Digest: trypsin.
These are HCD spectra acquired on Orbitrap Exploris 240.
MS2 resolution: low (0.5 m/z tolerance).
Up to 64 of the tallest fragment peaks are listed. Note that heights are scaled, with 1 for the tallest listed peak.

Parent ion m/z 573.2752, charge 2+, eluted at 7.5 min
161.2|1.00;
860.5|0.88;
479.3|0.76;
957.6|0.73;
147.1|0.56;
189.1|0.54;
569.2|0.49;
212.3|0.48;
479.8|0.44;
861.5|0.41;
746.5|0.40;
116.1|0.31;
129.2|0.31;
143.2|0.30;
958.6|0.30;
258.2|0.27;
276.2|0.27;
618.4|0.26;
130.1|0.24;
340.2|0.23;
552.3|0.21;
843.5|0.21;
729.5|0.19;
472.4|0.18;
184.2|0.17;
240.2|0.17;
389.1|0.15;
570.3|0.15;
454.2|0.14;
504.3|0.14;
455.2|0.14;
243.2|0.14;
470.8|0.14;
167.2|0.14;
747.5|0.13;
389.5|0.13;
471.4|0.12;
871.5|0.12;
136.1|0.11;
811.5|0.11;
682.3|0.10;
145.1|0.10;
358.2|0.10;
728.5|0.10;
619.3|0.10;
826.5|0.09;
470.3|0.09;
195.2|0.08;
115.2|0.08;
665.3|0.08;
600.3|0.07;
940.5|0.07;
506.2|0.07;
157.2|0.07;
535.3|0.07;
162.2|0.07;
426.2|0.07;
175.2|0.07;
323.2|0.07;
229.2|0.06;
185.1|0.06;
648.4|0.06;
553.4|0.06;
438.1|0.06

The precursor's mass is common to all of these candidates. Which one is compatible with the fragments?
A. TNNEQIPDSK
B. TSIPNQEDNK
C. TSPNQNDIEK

Best fit: C
Totals of matched b and y ions: 1 for A, 5 for B and 10 for C.

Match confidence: very strong
Marked peaks: 147.1 -> y(1); 276.2 -> y(2); 504.3 -> y(4); 618.4 -> y(5); 746.5 -> y(6); 860.5 -> y(7); 957.6 -> y(8); 479.3 -> y(8)²⁺; 189.1 -> b(2); 129.2 -> y(1)-H2O; 600.3 -> y(5)-H2O; 729.5 -> y(6)-NH3; 843.5 -> y(7)-NH3; 940.5 -> y(8)-NH3; 161.2 -> a(2); 258.2 -> a(3) or y(2)-H2O; 619.3 -> y(5)+i; 747.5 -> y(6)+i; 861.5 -> y(7)+i; 958.6 -> y(8)+i